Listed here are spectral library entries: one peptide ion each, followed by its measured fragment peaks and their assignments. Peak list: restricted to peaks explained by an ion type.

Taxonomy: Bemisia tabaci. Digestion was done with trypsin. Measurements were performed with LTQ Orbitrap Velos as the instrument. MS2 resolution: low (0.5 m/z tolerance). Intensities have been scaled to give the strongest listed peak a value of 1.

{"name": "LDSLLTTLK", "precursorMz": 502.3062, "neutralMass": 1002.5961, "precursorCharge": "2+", "mass_to_charge": [493.30, 775.44, 575.38, 462.36, 229.18, 890.44, 688.43, 542.24, 576.51, 524.30, 757.48, 776.48, 429.39, 625.32, 201.18], "relInt": [1.00, 0.44, 0.34, 0.16, 0.11, 0.06, 0.06, 0.05, 0.05, 0.04, 0.04, 0.03, 0.03, 0.03, 0.03], "ion": ["precursor-H2O++", "y7", "y5", "y4", "b2", "y8", "y6", "b5", "y5 iso1", "b5-H2O", "y7-H2O", "y7 iso1", "b4", "b6-H2O", "a2"]}
Confidence: 99%

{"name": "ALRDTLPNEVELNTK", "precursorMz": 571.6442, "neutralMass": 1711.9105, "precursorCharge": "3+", "mass_to_charge": [522.34, 670.38, 505.91, 604.31, 555.42, 703.38, 513.54, 671.38, 475.41, 619.95, 605.33, 704.41, 441.42, 832.45, 946.41, 1043.41, 733.47], "relInt": [1.00, 0.65, 0.33, 0.31, 0.25, 0.19, 0.18, 0.17, 0.09, 0.07, 0.07, 0.06, 0.05, 0.05, 0.04, 0.03, 0.02], "ion": ["y9++", "b6", "b9++", "y5", "b10++", "y6", "y9-H2O++", "b6 iso1", "y4", "b11++", "y5 iso1", "y6 iso1", "b8++", "y7", "y8", "y9", "b13++"]}
Confidence: 99%